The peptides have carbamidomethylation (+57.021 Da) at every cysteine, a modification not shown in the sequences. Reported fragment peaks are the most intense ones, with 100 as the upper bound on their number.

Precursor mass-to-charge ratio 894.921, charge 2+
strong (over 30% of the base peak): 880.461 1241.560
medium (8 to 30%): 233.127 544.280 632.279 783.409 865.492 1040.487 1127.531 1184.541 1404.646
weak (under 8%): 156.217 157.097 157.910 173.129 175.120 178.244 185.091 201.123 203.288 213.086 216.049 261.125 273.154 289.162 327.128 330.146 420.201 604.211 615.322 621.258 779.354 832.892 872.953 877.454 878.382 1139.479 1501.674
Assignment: SLSPYGGSCPPAAGPSQR
Probability correct: 99%
Mods: only the fixed ones | Theoretical neutral mass: 1787.8261 Da | Explained intensity: 72% | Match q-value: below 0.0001 | Stretches of unproven order: S1-L2, P11-A12, G14-Q17
Ion assignments: 175.12 [y1]; 544.28 [y5]; 615.32 [y6]; 783.41 [y8]; 880.46 [y9]; 1040.49 [y10]; 1127.53 [y11]; 1184.54 [y12]; 1241.56 [y13]; 1404.65 [y14]; 1501.67 [y15]; 201.12 [b2]; 173.13 [a2]; 157.10 [SP-28 internal]; 185.09 [SP internal]; 233.13 [PY-28 internal]; 261.13 [PY internal]

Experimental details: Experimental condition: organism: Cuerna striata; material: spermatostyles (pooled from several males); extract: SDS-PAGE gel slice, in-gel tryptic digest; fraction: gel slice 2. Proteins were cut into peptides with trypsin. Measurements were performed with Orbitrap Fusion Lumos as the instrument.